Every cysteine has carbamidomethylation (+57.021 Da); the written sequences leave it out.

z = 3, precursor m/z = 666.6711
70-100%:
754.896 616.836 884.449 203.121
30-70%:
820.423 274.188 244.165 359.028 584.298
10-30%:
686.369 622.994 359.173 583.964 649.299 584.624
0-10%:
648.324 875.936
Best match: MVQMHANQREEIKEVR [90%]
Monoisotopic mass: 1996.9935 Da | Precursor mass error: -1.0 ppm | Share of listed intensity explained: 62% | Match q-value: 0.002 | Residues whose order the peaks leave open: A6-E14, V15-R16
Peak annotations: 274.188: y2+ | 686.369: y11++ | 754.896: y12++ | 820.423: y13++ | 884.449: y14++ | 622.994: y15+++ | 359.173: b3+ | 875.936: y14-NH3++ | 203.121: a2+

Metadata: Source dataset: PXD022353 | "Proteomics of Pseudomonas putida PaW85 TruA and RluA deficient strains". Material from Pseudomonas putida KT2440 was analysed. Proteins were cut into peptides with trypsin. Spectrometer: LTQ Orbitrap XL.